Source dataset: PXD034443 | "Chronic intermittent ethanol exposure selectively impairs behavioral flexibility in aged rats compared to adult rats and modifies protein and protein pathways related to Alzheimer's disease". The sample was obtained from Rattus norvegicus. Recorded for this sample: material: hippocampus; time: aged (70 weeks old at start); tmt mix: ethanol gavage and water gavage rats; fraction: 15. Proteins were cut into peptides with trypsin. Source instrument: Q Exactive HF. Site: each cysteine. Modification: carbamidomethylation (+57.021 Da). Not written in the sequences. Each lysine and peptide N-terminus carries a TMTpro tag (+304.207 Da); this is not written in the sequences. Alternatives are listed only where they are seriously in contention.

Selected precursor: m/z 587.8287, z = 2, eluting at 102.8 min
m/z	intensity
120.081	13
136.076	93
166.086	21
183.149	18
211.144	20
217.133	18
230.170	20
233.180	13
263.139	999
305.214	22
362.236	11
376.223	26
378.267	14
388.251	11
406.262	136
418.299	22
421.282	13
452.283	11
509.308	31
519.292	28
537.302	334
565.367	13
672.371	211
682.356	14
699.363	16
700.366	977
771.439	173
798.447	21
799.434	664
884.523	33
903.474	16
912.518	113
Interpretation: TMYVLPF
Match confidence: 0.95
Also possible: -
Mods: only the fixed ones; Chemical formula: C51[13C]7H88N8[15N]2O13S; Calculated monoisotopic mass: 1173.6429 Da; Backbone bonds with an ion: 6 of 6; Peptide ends: one end was not made by the enzyme; Order not shown by the fragments: none
Fragment assignments:
y1	166.086
y2	263.139
y3	376.223
b1	406.262
b2	537.302
b3	700.366
b4	799.434
b5	912.518
b2-18	519.292
b3-18	682.356
a1	378.267
a2	509.308
a3	672.371
a4	771.439
a5	884.523
int LP-28	183.149
int LP	211.144
imm F	120.081
imm Y	136.076
tag ion	305.214